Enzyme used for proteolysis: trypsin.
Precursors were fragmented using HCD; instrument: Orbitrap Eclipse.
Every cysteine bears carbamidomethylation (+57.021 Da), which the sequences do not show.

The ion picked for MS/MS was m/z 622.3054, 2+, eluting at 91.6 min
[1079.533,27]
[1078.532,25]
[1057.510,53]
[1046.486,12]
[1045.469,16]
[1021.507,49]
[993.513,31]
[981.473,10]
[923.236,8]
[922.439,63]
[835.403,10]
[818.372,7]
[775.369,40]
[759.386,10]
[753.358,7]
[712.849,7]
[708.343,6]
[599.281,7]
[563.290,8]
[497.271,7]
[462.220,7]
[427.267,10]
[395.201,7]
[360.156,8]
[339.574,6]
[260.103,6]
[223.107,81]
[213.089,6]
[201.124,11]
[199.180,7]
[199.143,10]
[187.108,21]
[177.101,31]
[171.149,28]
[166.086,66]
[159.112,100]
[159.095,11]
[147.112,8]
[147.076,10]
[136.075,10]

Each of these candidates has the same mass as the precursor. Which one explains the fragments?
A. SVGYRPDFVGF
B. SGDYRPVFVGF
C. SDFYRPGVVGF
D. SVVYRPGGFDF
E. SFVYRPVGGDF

A fits best. Ion matches (b and y): 9 for A, 6 for B, 5 for C, 4 for D and 2 for E.

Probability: 99%
Peak annotations: 159.112: a2; 223.107: y2; 166.086: y1; 922.439: b8; 1057.510: y9; 1021.507: b9; 775.369: b7; 993.513: a9; 1079.533: b10 13C; 1078.532: b10; 187.108: b2; 136.075: imm(Y); 563.290: b5; 360.156: int. PDF